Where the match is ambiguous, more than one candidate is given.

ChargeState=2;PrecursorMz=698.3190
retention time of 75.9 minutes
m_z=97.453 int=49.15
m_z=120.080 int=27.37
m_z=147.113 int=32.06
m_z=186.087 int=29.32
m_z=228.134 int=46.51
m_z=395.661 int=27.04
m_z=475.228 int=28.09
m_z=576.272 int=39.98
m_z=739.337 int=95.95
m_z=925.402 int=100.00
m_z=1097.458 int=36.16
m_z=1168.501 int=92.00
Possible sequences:
1) LNAGDWYTGGADR: near certain
PTMs: none
Chemical formula: C60H86N18O21
Error: +1.4 ppm
Backbone bonds with an ion: 6 of 12
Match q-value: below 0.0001
Protein match: GH16 domain-containing protein (CHLRE_02g115950v5, A0A2K3E3A1)
Protein positions: 261-273
Precursor neutral mass: 1394.623 Da
Fragment matches:
m_z=97.453 int=49.15 label=n/a
m_z=120.080 int=27.37 label=n/a
m_z=147.113 int=32.06 label=n/a
m_z=186.087 int=29.32 label=internal NA
m_z=228.134 int=46.51 label=b2
m_z=395.661 int=27.04 label=n/a
m_z=475.228 int=28.09 label=y5
m_z=576.272 int=39.98 label=y6
m_z=739.337 int=95.95 label=y7
m_z=925.402 int=100.00 label=y8
m_z=1097.458 int=36.16 label=y10
m_z=1168.501 int=92.00 label=y11

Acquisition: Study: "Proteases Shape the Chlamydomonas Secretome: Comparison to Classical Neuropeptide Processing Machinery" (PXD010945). The sample derives from Chlamydomonas reinhardtii. Soluble secretome of mating Chlamydomonas reinhardtii gametes (plus and minus mixed) was analysed to find proteases and cleaved extracellular matrix proteins such as pherophorins. Proteins were fractionated by SDS-PAGE gel slices and identified by LC-MS/MS. Runs are replicate secretome preparations without a comparison between conditions. Conditions of this sample: material: soluble secretome of mating gametes; extract: SDS-PAGE gel slice, tryptic digest. The digest was prepared with trypsin. Spectrometer: Orbitrap Fusion.